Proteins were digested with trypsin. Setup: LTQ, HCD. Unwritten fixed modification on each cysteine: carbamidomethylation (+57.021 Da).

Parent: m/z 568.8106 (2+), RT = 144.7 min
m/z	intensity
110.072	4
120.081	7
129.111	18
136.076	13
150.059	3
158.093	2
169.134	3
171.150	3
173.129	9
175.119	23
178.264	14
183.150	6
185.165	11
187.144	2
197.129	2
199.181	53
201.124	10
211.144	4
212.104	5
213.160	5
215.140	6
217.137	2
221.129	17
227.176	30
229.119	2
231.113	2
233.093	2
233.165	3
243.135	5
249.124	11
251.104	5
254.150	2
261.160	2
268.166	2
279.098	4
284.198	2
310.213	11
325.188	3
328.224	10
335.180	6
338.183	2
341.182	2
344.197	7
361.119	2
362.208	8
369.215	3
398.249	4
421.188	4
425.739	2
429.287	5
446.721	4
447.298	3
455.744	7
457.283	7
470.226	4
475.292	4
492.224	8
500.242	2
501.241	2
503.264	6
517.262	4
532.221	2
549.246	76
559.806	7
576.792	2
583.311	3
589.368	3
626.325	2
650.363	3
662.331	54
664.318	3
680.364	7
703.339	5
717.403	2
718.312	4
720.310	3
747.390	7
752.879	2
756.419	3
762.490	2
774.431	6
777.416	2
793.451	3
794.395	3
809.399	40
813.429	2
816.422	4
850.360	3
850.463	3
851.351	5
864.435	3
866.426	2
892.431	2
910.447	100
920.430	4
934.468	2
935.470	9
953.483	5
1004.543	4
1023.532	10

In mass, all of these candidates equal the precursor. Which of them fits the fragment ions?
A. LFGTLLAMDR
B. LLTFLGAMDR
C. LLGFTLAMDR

Candidate B. Series b and y, matched ions: 5 for A, 11 for B and 7 for C.

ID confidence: very strong, 99%
Fragment assignments: immonium F = 120.08, y1-17 = 158.09, y1 = 175.12, LT-28 internal = 187.14, LT-18 internal = 197.13, a2 = 199.18, LT internal = 215.14, TF-28 internal = 221.13, b2 = 227.18, TF-18 internal = 231.11, FL-28 internal = 233.17, TF internal = 249.12, FL internal = 261.16, b3-18 = 310.21, b3 = 328.22, LTF-18 internal = 344.20, LTF internal = 362.21, y3 = 421.19, y8-18^2 = 446.72, a4 = 447.30, b4-18 = 457.28, b4 = 475.29, y4 = 492.22, y9-18^2 = 503.26, y5-17 = 532.22, y5 = 549.25, precursor-18^2 = 559.81, y6 = 662.33, y7 = 809.40, y8-18 = 892.43, y8 = 910.45, y9 = 1023.53